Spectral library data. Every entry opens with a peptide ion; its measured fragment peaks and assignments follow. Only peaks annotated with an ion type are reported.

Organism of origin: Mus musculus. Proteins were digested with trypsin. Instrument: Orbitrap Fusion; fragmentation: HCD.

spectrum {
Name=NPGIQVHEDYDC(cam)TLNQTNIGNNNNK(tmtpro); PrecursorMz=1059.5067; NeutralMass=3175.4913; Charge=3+
[110.072,6%] <H immonium>;
[184.109,9%] <a2>;
[195.077,10%] <b2-NH3>;
[212.104,33%] <b2>;
[269.126,28%] <b3>;
[305.217,15%] <intact tag>;
[382.208,11%] <b4>;
[451.324,52%] <y1>;
[493.244,11%] <b5-NH3>;
[565.367,43%] <y2>;
[679.411,33%] <y3>;
[793.453,26%] <y4>;
[907.498,22%] <y5>;
[947.494,36%] <y6-NH3>;
[964.519,100%] <y6>;
[990.471,15%] <b9>;
[1077.604,12%] <y7>;
[1191.645,14%] <y8>
}
Assignment confidence: 0.99

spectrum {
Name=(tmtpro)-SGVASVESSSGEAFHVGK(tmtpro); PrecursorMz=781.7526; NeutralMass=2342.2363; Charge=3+
[110.072,81%] <H immonium>;
[285.136,13%] <int(FH)>;
[305.216,16%] <intact tag>;
[372.739,20%] <y4++>;
[384.202,11%] <int(FHV)>;
[451.321,43%] <y1>;
[508.344,100%] <y2>;
[548.338,26%] <b3>;
[607.413,64%] <y3>;
[619.374,18%] <b4>;
[706.410,35%] <b5>;
[744.473,41%] <y4>;
[805.476,27%] <b6>;
[868.928,28%] <b15++>;
[891.539,13%] <y5>;
[934.519,32%] <b7>;
[1021.550,14%] <b8>;
[1381.695,20%] <b12>;
[1452.710,20%] <b13>;
[1599.771,18%] <b14>
}
Assignment confidence: 0.99

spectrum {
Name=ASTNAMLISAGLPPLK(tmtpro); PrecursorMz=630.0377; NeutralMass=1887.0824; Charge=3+
[104.053,9%] <M immonium>;
[159.077,5%] <b2>;
[183.149,26%] <int(LP-CO)>;
[211.144,18%] <int(LP)>;
[216.098,6%] <int(TN)>;
[245.132,4%] <int(ML)>;
[287.136,5%] <int(TNA)>;
[305.215,9%] <intact tag>;
[317.128,4%] <int(NAM)>;
[331.233,48%] <y3++>;
[374.168,4%] <b4>;
[379.759,100%] <y4++>;
[445.206,5%] <b5>;
[451.321,86%] <y1>;
[564.406,34%] <y2>;
[661.459,58%] <y3>;
[672.304,4%] <b7-NH3>;
[689.329,6%] <b7>;
[758.512,49%] <y4>
}
Assignment confidence: 0.99